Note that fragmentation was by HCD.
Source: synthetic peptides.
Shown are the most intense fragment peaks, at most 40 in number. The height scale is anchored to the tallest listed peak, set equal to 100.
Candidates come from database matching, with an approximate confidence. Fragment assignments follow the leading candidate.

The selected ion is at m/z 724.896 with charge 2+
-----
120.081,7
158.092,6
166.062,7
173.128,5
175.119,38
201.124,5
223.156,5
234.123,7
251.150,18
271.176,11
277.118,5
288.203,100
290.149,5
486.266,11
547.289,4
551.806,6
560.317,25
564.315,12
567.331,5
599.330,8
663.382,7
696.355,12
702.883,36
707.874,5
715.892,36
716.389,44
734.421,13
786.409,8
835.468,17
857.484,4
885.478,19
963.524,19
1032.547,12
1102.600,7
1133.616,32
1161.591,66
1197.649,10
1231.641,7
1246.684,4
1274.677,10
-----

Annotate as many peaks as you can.
120.081  immonium F
158.092  y1-NH3
173.128  a2
175.119  y1
201.124  b2
271.176  y2-NH3
277.118  internal-FE
288.203  y2
486.266  b4
547.289  y4-NH3
551.806  y9-NH3(2+)
560.317  y9(2+)
564.315  y4
663.382  y5
715.892  precursor-H2O(2+)
716.389  precursor-NH3(2+)
734.421  y6
786.409  b7
835.468  y7
857.484  a8
885.478  b8
963.524  y8
1032.547  b9
1102.600  y9-NH3
1161.591  b10
1231.641  y10-NH3
1246.684  a11
1274.677  b11

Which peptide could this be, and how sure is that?
VTERQTAVFEIR
Confidence: 99%

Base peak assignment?
The identity of the m/z 288.203 peak is y2: the last 2 residues (IR), charge 1+.

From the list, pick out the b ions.
b2, b4, b7, b8, b9, b10 and b11.

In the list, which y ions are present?
y1, y2, y4, y5, y6, y7, y8 and y9.